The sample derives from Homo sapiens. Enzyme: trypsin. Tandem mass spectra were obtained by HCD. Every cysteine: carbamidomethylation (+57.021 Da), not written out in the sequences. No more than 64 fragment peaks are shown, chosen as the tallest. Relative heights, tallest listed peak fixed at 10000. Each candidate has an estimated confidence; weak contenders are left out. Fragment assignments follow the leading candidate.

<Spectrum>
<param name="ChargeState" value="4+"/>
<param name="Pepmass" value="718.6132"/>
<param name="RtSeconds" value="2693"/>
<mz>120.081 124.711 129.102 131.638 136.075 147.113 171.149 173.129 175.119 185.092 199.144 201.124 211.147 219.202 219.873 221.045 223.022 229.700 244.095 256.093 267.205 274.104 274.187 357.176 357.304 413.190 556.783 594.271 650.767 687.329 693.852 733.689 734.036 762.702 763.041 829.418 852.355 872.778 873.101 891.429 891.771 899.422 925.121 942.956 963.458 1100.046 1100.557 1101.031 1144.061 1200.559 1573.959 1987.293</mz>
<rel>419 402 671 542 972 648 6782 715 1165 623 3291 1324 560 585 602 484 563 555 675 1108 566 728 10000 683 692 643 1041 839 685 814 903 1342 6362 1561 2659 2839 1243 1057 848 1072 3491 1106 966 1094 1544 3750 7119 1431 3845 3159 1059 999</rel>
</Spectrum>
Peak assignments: y(1) +R 175.119, y(2) +V 274.187, y(19)^2 1100.046, y(19)^3 733.689, y(20)^3 +S 762.702, y(22)^3 +SL 829.418, y(24)^3 +GE 891.429, b(2) +VV 199.144, a(2) 171.149, int(GES-H2O) 256.093, int(GES) 274.104, imm F 120.081, y(20)^3 M+1 763.041, y(24)^3 M+1 891.771, y(19)^2 M+1 1100.557
Top hit: VVGESLSPAFHLQLEESTGSREQDVR at M+1 (0.55)
Precursor neutral mass: 2870.424 Da (M+1 peak)